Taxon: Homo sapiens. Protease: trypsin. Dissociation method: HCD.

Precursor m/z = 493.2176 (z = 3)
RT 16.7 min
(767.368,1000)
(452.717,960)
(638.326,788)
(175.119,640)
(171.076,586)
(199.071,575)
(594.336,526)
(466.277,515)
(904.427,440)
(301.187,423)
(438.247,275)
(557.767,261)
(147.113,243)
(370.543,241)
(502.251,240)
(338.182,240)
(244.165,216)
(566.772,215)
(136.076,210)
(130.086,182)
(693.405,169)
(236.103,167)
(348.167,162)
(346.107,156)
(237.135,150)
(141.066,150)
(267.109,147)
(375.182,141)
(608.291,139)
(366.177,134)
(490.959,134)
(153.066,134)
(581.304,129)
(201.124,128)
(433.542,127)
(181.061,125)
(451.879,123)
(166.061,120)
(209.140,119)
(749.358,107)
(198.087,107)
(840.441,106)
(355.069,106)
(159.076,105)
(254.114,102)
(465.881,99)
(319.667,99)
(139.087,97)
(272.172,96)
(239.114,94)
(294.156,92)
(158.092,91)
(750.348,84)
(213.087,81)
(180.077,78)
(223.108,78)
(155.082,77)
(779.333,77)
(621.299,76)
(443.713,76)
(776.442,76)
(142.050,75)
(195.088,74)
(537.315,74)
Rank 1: [Acetyl]-DGMEVHEGDKYR, probability 0.99
PTMs: acetylation on the N-terminus; Explained intensity: 53%; Bonds covered: 9 of 11; From protein: Titin (TTN, Q8WZ42); Location: 2210-2221; Neutral mass: 1476.631 Da; Order not shown by the fragments: D1-M3
Fragment ions: 767.368 y6 | 452.717 y7^2+ | 638.326 y5 | 175.119 y1 | 466.277 y3 | 904.427 y7 | 557.767 y9-H2O^2+ | 502.251 y8^2+ | 338.182 y2 | 566.772 y9^2+ | 136.076 imm. Y | 348.167 int(EVH-H2O) | 346.107 b3 | 237.135 int(VH) | 267.109 int(HE) | 375.182 y6-H2O^2+ | 366.177 int(EVH) | 581.304 y4 | 209.140 int(VH-CO) | 749.358 y6-H2O | 319.667 y5^2+ | 239.114 int(HE-CO) | 158.092 y1-NH3 | 750.348 y6-NH3 | 621.299 y5-NH3 | 443.713 y7-H2O^2+